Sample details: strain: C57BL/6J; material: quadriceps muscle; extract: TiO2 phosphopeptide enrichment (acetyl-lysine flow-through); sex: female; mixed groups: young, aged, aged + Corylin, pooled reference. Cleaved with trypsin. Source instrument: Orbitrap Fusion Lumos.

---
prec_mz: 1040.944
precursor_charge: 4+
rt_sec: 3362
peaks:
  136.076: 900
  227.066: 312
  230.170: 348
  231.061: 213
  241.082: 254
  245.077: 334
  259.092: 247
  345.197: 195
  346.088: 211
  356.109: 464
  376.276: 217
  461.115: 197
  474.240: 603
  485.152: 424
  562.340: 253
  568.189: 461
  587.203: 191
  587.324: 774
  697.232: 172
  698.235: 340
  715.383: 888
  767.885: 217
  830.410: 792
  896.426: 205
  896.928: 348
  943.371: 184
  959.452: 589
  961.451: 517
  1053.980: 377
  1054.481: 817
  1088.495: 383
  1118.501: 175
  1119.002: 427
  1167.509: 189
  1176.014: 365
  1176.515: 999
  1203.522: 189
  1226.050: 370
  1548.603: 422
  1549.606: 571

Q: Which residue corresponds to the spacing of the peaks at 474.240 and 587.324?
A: Observed 113.084, residue mass 113.084, matched to leucine or isoleucine (L/I).

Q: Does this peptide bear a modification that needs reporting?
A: Reportable modification: yes; a TMT 6/10/11-plex tag on the N-terminus and a TMT 6/10/11-plex tag on K31.

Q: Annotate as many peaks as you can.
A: y1 at 376.276, y3 at 562.340, y13^2 at 896.426, y16^2 at 1053.980, y17^2 at 1118.501, y18^2 at 1176.014, b1 at 345.197, b2 at 474.240, b3 at 587.324, b4 at 715.383, b5 at 830.410, b6 at 959.452, b7 at 1088.495, b8 at 1203.522, b11 at 1548.603, y18-NH3^2 at 1167.509, internal DE-H2O at 227.066, internal DD at 231.061, internal EE-H2O at 241.082, internal DE at 245.077, internal EE at 259.092, internal DDD at 346.088, internal DDDD at 461.115, imm Y at 136.076, intact tag at 230.170, y13^2 iso1 at 896.928, y16^2 iso1 at 1054.481, y17^2 iso1 at 1119.002, y18^2 iso1 at 1176.515, b11 iso1 at 1549.606

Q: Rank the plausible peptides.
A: [+229.1629]-DEIQDEEDDDDYVDEGEEEEEEEEEGLRGEK[+229.1629]
Match probability: 0.99

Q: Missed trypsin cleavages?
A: No cut occurred after R28, so the count is 1.